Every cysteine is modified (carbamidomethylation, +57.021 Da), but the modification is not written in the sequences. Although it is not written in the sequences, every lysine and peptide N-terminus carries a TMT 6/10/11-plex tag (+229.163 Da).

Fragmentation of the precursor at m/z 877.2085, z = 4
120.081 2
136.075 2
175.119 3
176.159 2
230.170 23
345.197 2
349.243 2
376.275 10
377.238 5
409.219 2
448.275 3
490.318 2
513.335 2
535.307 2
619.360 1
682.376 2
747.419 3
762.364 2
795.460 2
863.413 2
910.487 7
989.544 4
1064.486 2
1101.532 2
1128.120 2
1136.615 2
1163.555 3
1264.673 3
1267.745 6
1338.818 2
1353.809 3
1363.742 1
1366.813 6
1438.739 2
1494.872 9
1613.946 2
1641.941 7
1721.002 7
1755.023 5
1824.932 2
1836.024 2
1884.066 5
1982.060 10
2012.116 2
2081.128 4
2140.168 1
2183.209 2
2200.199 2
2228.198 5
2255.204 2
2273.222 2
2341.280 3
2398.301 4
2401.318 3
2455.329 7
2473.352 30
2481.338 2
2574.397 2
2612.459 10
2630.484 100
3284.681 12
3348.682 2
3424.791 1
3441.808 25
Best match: DVCKNYAEAKDVFLGM(+15.99)FLYEYAR [probable, 90%]
PTMs: oxidation on M16
Molecular formula: C152[13C]12H248N33[15N]3O44S2
Theoretical neutral mass: 3504.8030 Da
Intensity explained: 17%
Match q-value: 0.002
Source protein: Albumin (ALB, P02768)
Neutral mass: 3504.805 Da
Peaks accounted for: 120.081 = immonium F, 136.075 = immonium Y, 175.119 = y1, 230.170 = whole tag, 345.197 = b1, 409.219 = y3, 1101.532 = y9-CH4SO, 1438.739 = b8, 1982.060 = b11, 2081.128 = b12, 2200.199 = a13, 2228.198 = b13, 2341.280 = b14, 2398.301 = b15, 2481.338 = b16-CH4SO

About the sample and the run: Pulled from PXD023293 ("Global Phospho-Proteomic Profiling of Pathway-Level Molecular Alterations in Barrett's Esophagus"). organism=Homo sapiens. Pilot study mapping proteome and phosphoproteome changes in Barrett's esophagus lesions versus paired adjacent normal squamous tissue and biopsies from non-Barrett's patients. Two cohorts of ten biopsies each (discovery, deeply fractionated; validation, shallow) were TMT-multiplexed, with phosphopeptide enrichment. Proteins were cut into peptides with trypsin. For these measurements the instrument was Q Exactive HF-X. Fragments with a clear isotope pattern were recalculated as singly charged ions.